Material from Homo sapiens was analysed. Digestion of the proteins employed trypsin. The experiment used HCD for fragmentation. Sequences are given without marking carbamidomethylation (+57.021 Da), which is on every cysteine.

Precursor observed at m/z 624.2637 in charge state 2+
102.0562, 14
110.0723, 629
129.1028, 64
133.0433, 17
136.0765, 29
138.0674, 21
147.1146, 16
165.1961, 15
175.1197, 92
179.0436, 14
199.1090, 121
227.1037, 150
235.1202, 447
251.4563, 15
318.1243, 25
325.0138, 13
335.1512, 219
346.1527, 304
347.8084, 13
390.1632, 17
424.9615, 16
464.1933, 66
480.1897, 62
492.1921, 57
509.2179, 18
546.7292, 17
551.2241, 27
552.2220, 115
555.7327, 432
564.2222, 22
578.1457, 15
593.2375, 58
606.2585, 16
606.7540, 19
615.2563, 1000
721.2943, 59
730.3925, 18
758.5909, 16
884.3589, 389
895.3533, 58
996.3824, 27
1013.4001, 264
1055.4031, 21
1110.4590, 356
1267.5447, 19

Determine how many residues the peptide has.
Number of residues: 9.

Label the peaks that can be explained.
- Imm-E, 102.0562
- Imm-H, 110.0723
- Imm-C(cam), 133.0433
- Imm-Y, 136.0765
- y1, 175.1197
- internal PE-CO, 199.1090
- internal PE, 227.1037
- b2, 235.1202
- y2-NH3, 318.1243
- y2, 335.1512
- b3-H2O, 346.1527
- y3, 464.1933
- b4-H2O, 509.2179
- y8-H2O^2+, 546.7292
- y8^2+, 555.7327
- y4, 593.2375
- parent-H2O^2+, 615.2563
- y5, 721.2943
- y6, 884.3589
- y7-NH3, 996.3824
- y7, 1013.4001
- b8-H2O, 1055.4031
- y8, 1110.4590

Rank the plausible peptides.
HPEYQEQ(deam)CR - confident, 99%

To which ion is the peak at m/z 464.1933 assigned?
The ion at m/z 464.1933 is y3, corresponding to the last 3 residues (QCR), charge 1+.

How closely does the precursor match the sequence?
m/z (calc) = 624.2591; error = +7.3 ppm.